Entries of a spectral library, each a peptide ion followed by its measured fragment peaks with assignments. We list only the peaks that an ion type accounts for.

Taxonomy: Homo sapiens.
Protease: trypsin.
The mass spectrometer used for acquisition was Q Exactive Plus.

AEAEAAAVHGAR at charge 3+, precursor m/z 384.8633
173.09:100 a2+
175.12:82 y1+
201.09:79 b2+
440.23:61 y4+
610.34:42 y6+
341.19:39 y7++
752.41:35 y8+
681.37:31 y7+
158.09:30 y1-NH3+
376.71:29 y8++
220.62:26 y4++
303.18:21 y3+
Assignment confidence: 99%

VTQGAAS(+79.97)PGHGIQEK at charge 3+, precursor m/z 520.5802
567.29:100 y12-H3PO4++
503.26:63 y10-H3PO4++
173.13:38 a2+
433.23:37 y8++
865.45:36 y8+
574.32:34 y5+
129.10:29 y1-H2O+
356.19:26 y6++
467.74:19 y9-H3PO4++
711.37:19 y6+
147.11:18 y1+
201.12:18 b2+
230.11:16 internal-TQ
768.40:15 y7+
538.78:14 y11-H3PO4++
1005.50:13 y10-H3PO4+
130.09:12 y1-NH3+
276.15:11 y2+
258.15:11 y2-H2O+
183.11:11 b2-H2O+
Assignment confidence: 99%

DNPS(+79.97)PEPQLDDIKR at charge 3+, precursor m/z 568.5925
492.78:100 y8++
984.54:56 y8+
646.35:36 y5+
759.43:34 y6+
226.12:18 internal-PQ
175.12:17 y1+
531.32:15 y4+
491.15:15 internal-PS(+79.97)PE
265.06:13 internal-PS(+79.97)
605.82:11 y10++
416.30:11 y3+
230.08:10 b2+
716.26:9 internal-PS(+79.97)PEPQ
213.05:7 b2-NH3+
483.77:7 y8-H2O++
548.29:7 y9-H2O++
208.65:6 y3++
202.08:5 a2+
303.21:4 y2+
1210.64:4 y10+
Assignment confidence: 99%

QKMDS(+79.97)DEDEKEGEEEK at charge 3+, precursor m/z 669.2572
129.10:100 y1-H2O+
720.30:57 y6+
240.13:51 b2-NH3+
760.80:49 y13-H3PO4++
826.31:48 y14-H3PO4++
480.22:41 y8-H2O++
591.26:35 y5+
258.14:24 y2-H2O+
147.11:24 y1+
276.15:22 y2+
489.23:18 y8++
663.58:14 prec-NH3+++
611.26:14 y10++
424.70:11 y7++
546.73:9 y9++
371.17:8 b3-NH3+
387.19:6 y3-H2O+
405.20:5 y3+
416.19:4 y7-NH3++
259.09:3 internal-EE
Assignment confidence: 99%

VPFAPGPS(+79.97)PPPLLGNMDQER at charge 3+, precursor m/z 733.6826
849.35:100 y7+
735.38:45 b8-H3PO4+
962.43:41 y8+
120.08:39 F immonium
1172.56:31 y10+
432.22:29 y3+
832.43:23 b9-H3PO4+
792.33:21 y6+
547.25:18 y4+
175.12:17 y1+
635.31:17 y11++
197.13:14 b2+
415.23:9 b4+
244.09:8 internal-DQ
Assignment confidence: 99%